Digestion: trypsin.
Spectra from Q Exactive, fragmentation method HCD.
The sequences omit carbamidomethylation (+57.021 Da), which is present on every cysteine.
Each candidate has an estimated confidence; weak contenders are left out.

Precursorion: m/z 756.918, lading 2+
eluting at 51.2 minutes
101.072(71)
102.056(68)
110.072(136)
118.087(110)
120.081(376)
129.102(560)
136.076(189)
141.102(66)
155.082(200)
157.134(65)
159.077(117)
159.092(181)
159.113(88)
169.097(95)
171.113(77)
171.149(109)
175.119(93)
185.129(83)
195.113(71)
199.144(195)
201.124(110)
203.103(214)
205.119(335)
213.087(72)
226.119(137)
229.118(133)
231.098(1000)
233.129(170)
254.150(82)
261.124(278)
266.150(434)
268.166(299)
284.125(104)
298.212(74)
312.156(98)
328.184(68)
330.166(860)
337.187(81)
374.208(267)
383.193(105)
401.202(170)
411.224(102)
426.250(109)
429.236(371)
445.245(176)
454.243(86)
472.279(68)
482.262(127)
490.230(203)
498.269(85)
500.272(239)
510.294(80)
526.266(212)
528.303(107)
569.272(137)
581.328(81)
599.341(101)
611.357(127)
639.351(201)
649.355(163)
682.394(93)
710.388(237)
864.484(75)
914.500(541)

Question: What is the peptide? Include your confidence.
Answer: TEVVVAPPAPYLASV (firm)

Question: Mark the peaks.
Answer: 102.056 [Imm-E], 118.087 [y1+], 136.076 [Imm-Y], 203.103 [a2+], 205.119 [y2+], 213.087 [b2-H2O+], 231.098 [b2+], 266.150 [int APP], 268.166 [int VAP], 298.212 [int VVV], 312.156 [b3-H2O+], 328.184 [int EVV], 330.166 [b3+], 337.187 [int APPA], 374.208 [int PYL], 411.224 [b4-H2O+], 429.236 [b4+], 445.245 [int APYL], 510.294 [b5-H2O+], 526.266 [int PPAPY], 528.303 [b5+], 581.328 [b6-H2O+], 599.341 [b6+], 639.351 [int PPAPYL], 649.355 [y6+], 864.484 [b9+], 914.500 [y9+]

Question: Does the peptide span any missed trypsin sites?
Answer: The peptide contains none.